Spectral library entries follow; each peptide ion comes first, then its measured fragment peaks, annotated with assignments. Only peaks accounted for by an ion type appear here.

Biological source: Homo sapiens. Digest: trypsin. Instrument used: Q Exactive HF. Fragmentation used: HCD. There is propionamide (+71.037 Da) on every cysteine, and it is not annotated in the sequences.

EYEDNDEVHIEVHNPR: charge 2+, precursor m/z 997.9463
175.119 / 0.157 <y1>
245.076 / 0.058 <internal ED>
255.145 / 0.059 <y2-NH3>
265.118 / 0.106 <a2>
272.172 / 1.000 <y2>
275.103 / 0.045 <b2-H2O>
293.115 / 0.076 <b2>
369.187 / 0.056 <y3-NH3>
386.215 / 0.236 <y3>
404.141 / 0.069 <b3-H2O>
474.145 / 0.062 <internal EDND>
501.265 / 0.069 <y8²⁺>
523.272 / 0.349 <y4>
622.341 / 0.301 <y5>
729.857 / 0.215 <y12²⁺>
748.238 / 0.059 <b6-H2O>
751.386 / 0.624 <y6>
787.377 / 0.079 <y13²⁺>
787.872 / 0.131 <y13²⁺+i>
843.385 / 0.045 <y14-NH3²⁺>
851.893 / 0.082 <y14²⁺>
852.395 / 0.131 <y14²⁺+i>
864.470 / 0.467 <y7>
877.288 / 0.068 <b7-H2O>
878.260 / 0.075 <b7-NH3>
895.297 / 0.084 <b7>
924.409 / 0.053 <y15-H2O²⁺>
933.416 / 0.091 <y15²⁺>
988.941 / 0.505 <parent-H2O²⁺>
989.442 / 0.764 <parent-NH3²⁺>
994.371 / 0.051 <b8>
1001.528 / 0.911 <y8>
1100.599 / 0.273 <y9>
1113.423 / 0.087 <b9-H2O>
1114.404 / 0.076 <b9-NH3>
1131.425 / 0.285 <b9>
1229.639 / 0.148 <y10>
1244.510 / 0.137 <b10>
1344.674 / 0.089 <y11>
1373.549 / 0.103 <b11>
1374.555 / 0.107 <b11+i>
1454.610 / 0.051 <b12-H2O>
1458.709 / 0.083 <y12>
1573.734 / 0.083 <y13>
1609.677 / 0.057 <b13>
1610.682 / 0.076 <b13+i>
1706.707 / 0.051 <b14-NH3>
1723.724 / 0.324 <b14>
Estimated confidence: secure

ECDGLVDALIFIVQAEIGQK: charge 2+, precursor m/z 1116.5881
258.144 / 0.151 <y2-NH3>
286.086 / 0.191 <b2-H2O>
300.154 / 0.119 <internal DAL>
332.193 / 0.304 <y3>
445.278 / 0.270 <y4>
458.135 / 0.363 <b4-H2O>
460.187 / 0.162 <internal CDGL>
571.216 / 0.293 <b5-H2O>
574.318 / 0.271 <y5>
589.233 / 0.197 <b5>
645.353 / 0.370 <y6>
670.280 / 0.149 <b6-H2O>
756.375 / 0.240 <y7-NH3>
773.414 / 0.400 <y7>
856.349 / 0.190 <b8-H2O>
872.489 / 0.654 <y8>
969.452 / 0.163 <b9-H2O>
985.561 / 0.384 <y9>
987.436 / 0.202 <b9>
1132.641 / 1.000 <y10>
1245.731 / 0.780 <y11>
1247.610 / 0.175 <b11>
1248.606 / 0.180 <b11+i>
1358.801 / 0.366 <y12>
1360.670 / 0.188 <b12>
1544.870 / 0.797 <y14>
1643.958 / 0.500 <y15>
Estimated confidence: secure

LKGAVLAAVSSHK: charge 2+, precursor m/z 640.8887
110.072 / 0.152 <imm H>
129.102 / 1.000 <y1-H2O>
130.087 / 0.055 <y1-NH3>
147.113 / 0.106 <y1>
225.160 / 0.020 <b2-NH3>
228.134 / 0.035 <internal GAV>
242.187 / 0.076 <b2>
284.172 / 0.032 <y2>
341.183 / 0.021 <y7-H2O²⁺>
356.231 / 0.020 <internal KGAV>
371.204 / 0.021 <y3>
458.239 / 0.050 <y4>
469.316 / 0.042 <b5>
520.295 / 0.033 <y11²⁺>
557.309 / 0.032 <y5>
584.349 / 0.109 <y12²⁺>
628.341 / 0.059 <y6>
699.381 / 0.106 <y7>
812.465 / 0.134 <y8>
911.531 / 0.081 <y9>
982.570 / 0.027 <y10>
1021.572 / 0.030 <y11-H2O>
1039.592 / 0.313 <y11>
Estimated confidence: secure